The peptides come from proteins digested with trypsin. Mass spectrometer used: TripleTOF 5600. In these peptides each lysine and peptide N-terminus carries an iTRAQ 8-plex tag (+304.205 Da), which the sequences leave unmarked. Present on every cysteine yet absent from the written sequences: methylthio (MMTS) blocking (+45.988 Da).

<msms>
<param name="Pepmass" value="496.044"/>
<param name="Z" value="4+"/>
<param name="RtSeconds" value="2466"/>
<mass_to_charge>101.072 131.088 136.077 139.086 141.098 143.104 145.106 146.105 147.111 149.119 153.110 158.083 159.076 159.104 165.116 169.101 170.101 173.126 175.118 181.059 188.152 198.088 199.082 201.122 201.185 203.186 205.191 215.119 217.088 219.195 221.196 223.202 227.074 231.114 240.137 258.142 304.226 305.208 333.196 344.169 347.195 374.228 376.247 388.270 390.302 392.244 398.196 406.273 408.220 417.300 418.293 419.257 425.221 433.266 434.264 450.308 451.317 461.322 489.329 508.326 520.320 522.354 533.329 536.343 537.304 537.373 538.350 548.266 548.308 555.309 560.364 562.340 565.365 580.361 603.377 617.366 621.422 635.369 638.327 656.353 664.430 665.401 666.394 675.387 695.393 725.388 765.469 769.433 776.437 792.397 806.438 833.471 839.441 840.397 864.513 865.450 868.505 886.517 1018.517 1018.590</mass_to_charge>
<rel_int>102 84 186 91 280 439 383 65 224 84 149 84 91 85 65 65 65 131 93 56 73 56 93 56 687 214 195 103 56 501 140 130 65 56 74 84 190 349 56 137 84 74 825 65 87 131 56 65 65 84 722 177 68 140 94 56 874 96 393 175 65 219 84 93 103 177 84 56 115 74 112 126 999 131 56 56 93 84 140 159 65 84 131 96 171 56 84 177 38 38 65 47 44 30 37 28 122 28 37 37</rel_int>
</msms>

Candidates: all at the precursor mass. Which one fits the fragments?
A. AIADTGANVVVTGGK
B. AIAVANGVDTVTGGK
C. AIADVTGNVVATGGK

A, peptide AIADTGANVVVTGGK.

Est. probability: 99%
Assigned peaks: 565.365 = y3 | 451.317 = y1 | 376.247 = b1 | 489.329 = b2 | 305.208 = intact tag | 508.326 = y2 | 666.394 = y4 | 560.364 = b3 | 675.387 = b4 | 258.142 = VTG internal | 765.469 = y5 | 374.228 = y5-H2O²⁺ | 833.471 = b6 | 776.437 = b5